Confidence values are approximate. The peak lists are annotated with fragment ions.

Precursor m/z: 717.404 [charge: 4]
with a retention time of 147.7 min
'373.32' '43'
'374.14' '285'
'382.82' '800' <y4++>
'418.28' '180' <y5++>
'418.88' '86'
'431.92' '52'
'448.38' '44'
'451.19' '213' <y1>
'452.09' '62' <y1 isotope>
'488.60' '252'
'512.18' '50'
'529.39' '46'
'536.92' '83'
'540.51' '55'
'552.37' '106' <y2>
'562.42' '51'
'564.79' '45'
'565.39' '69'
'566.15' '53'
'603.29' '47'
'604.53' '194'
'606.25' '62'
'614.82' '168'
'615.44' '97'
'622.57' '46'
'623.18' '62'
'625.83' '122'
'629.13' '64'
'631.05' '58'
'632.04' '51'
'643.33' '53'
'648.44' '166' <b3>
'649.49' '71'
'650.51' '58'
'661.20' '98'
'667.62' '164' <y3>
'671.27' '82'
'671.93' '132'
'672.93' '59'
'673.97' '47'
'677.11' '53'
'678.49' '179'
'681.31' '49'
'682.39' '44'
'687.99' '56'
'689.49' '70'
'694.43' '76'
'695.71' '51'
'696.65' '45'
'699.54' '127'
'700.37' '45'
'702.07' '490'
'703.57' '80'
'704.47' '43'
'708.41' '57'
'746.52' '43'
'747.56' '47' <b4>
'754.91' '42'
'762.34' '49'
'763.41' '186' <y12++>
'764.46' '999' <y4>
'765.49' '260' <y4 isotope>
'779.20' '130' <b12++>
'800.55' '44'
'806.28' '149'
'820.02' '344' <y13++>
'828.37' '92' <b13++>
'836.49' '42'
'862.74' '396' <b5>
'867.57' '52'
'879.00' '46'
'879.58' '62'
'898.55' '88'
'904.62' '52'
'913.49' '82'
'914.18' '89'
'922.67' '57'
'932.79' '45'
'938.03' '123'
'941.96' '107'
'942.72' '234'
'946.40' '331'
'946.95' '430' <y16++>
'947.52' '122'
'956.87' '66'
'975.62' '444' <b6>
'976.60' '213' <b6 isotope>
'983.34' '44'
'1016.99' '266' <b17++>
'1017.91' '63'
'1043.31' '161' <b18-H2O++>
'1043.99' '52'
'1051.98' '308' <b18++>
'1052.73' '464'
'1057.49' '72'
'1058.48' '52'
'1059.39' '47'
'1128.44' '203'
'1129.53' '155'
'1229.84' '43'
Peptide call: (+304.21)-MVLVDLPGVINTVTSGMAPDTK(+304.21)
Conf.: 99%
PTMs: a TMTpro tag on the N-terminus and a TMTpro tag on K22; Monoisotopic mass: 2865.5841 Da; Explained intensity: 45%; Bonds covered: 13 of 21; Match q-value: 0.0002; Order not shown by the fragments: M1-L3, P7-V9, N11-T12, T14-M17

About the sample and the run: This sample is of Mus musculus origin. The sample: material: retina; mixed conditions: nine mouse strains at 4, 12 and 18 months, both sexes, plus pooled carrier channel. Peptides were produced with trypsin as the protease. Fragmentation: CID; instrument: Orbitrap Eclipse. Low-resolution MS/MS; allow 0.5 m/z on fragment masses.